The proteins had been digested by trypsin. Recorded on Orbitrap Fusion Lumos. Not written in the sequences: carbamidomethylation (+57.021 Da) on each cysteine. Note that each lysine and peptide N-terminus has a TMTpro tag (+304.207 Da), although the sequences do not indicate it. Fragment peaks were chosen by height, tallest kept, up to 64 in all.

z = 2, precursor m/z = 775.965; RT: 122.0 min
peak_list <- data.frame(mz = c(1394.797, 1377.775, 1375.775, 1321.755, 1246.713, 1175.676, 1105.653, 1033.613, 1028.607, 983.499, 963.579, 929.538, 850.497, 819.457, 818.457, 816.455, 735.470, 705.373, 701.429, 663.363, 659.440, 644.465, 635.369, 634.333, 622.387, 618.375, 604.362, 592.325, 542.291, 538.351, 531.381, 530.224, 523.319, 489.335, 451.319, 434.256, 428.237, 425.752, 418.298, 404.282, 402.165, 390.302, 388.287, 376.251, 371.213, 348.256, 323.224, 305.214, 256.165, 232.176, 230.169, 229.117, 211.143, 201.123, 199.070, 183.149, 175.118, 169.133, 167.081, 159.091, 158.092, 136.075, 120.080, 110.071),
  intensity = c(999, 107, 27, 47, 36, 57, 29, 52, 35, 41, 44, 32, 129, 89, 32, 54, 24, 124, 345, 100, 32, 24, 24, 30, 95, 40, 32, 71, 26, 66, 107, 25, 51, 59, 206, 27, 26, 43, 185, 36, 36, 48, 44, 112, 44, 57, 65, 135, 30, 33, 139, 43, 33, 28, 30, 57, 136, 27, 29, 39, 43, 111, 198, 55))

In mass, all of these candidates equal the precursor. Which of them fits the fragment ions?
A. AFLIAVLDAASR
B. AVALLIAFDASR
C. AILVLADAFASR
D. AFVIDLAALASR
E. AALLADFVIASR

The answer is AFVIDLAALASR, option D. The b and y ions that match come to 5 for A, 4 for B, 4 for C, 13 for D and 4 for E.

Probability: 99%
Fragment ions:
| m/z | ion |
|---|---|
| 175.118 | y(1) +R |
| 701.429 | y(7) |
| 816.455 | y(8) +D |
| 929.538 | y(9) +I |
| 1028.607 | y(10) +V |
| 1175.676 | y(11) +F |
| 376.251 | b(1) +A |
| 523.319 | b(2) +F |
| 622.387 | b(3) +V |
| 735.470 | b(4) +I |
| 850.497 | b(5) +D |
| 963.579 | b(6) +L |
| 1105.653 | b(8) +AA |
| 158.092 | y(1)-NH3 |
| 348.256 | a(1) |
| 256.165 | int(LAA) |
| 120.080 | Imm-F |
| 305.214 | tag ion |